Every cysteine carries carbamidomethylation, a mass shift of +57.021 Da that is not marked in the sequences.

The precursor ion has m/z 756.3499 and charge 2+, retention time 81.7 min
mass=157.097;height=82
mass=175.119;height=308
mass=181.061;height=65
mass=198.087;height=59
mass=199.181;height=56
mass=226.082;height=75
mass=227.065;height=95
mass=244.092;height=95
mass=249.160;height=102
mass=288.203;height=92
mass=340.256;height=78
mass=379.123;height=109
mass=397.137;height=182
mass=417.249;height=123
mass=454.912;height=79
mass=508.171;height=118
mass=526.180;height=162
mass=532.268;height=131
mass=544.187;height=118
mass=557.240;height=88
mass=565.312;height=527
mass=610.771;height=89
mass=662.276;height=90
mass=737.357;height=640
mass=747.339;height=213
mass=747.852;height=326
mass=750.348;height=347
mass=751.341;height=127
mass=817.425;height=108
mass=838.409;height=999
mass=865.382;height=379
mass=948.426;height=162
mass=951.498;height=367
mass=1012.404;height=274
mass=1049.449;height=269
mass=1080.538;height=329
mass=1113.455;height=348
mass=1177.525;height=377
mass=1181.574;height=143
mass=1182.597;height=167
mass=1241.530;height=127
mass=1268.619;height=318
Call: QDSTELTGDINYR
Confidence: very high, 99%
PTMs: none
Molecular formula: C62H98N18O26
Theoretical neutral mass: 1510.6900 Da
Mass error: -3.1 ppm
Intensity explained: 51%
Bonds covered: 8 of 12
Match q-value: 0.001
Observed mass: 1510.685 Da
Specificity: one end was not made by the enzyme
Order taken from the database: Q1-D2, G8-D9, I10-Y12
Fragment matches:
mz,ion
175.119,y1+
565.312,y4+
737.357,y6+
838.409,y7+
951.498,y8+
1080.538,y9+
1181.574,y10+
1268.619,y11+
244.092,b2+
226.082,b2-H2O+
227.065,b2-NH3+
544.187,b5-NH3+
747.339,precursor-H2O++
747.852,precursor-NH3++

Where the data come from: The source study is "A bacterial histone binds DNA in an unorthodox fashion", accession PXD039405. Conditions of this sample: organism: Bdellovibrio bacteriovorus; material: cells; extract: whole cell extract; method: Q Exactive, HCD, 120 min gradient. Proteins were proteolysed with trypsin. Which fragmentation method? HCD.